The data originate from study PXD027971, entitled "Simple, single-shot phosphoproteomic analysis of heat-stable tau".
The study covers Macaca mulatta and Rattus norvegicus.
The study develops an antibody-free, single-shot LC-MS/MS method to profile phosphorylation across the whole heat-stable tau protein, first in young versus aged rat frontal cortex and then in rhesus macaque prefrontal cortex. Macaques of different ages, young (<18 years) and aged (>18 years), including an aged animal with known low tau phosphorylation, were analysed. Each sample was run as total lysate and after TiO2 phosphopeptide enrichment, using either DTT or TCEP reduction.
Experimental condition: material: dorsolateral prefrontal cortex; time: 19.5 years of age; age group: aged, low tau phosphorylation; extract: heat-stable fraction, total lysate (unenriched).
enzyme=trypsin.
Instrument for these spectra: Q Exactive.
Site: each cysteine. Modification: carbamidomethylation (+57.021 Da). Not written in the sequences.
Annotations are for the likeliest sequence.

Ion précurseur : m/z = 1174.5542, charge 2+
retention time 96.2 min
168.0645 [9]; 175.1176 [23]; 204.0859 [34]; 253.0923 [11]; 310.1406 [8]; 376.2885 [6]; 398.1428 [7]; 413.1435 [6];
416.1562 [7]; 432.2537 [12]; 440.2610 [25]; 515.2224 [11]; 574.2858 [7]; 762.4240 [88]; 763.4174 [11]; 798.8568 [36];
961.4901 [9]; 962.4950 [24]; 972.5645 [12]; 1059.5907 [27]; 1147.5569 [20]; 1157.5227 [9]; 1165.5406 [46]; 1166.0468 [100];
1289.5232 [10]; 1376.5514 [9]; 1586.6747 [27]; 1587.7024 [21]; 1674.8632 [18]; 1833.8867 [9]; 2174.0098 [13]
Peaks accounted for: y1 = 175.1176, y4 = 440.2610, y7 = 762.4240, y9 = 972.5645, y10 = 1059.5907, y18 = 1833.8867, b2 = 253.0923, b3 = 416.1562, b4 = 515.2224, b12 = 1289.5232, b13 = 1376.5514, b15 = 1586.6747, b21 = 2174.0098, b3-H2O = 398.1428, p-H2O^2+ = 1165.5406, p-NH3^2+ = 1166.0468
Leading candidate: HDYVEDSSEGGLSPLPPQPPAR
Certainty: highly likely
Modifications: none
Elemental formula: C102H154N28O36
Precursor mass error: -6.0 ppm
Share of listed intensity explained: 65%
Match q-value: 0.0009
Measured neutral mass: 2347.094 Da
Order not fixed by the main ion series: H1-D2, E5-L12, P14-L15, P16-Q18, P19-A21